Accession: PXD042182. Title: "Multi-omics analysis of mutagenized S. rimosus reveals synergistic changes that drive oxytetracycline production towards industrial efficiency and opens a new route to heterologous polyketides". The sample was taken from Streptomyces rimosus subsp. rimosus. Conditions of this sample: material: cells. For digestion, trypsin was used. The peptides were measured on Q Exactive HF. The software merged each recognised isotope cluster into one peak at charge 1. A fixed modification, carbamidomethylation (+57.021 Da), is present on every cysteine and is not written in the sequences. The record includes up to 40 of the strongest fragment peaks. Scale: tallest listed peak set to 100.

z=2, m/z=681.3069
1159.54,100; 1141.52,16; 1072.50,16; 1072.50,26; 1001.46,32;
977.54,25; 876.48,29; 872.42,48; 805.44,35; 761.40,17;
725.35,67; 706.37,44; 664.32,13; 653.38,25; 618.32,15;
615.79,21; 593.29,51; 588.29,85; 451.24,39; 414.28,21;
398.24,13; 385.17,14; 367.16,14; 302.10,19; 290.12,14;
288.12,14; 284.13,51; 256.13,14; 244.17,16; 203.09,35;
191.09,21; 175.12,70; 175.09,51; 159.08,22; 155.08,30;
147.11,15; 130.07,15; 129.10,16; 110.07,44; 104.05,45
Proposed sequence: MASAEFHHFER (0.99)
Chemical formula: C60H84N18O17S
Intensity explained: 58%
Backbone bonds with an ion: 9 of 10
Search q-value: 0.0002
Protein match: Ferritin-like domain-containing protein (SRIMR7_13695, A0ABY3Z0C8)
Taxon: Streptomyces rimosus
Observed mass: 1360.599 Da
Residues the ladder does not order: F9-E10
What each peak is: 104.05: Imm-M; 110.07: Imm-H; 159.08: int(AS); 175.09: a2; 175.12: y1; 203.09: b2; 288.12: int(SAE); 290.12: b3; 451.24: y3; 588.29: y4; 615.79: y10++; 725.35: y5; 872.42: y6; 1001.46: y7; 1072.50: y8; 1141.52: y9-H2O; 1159.54: y9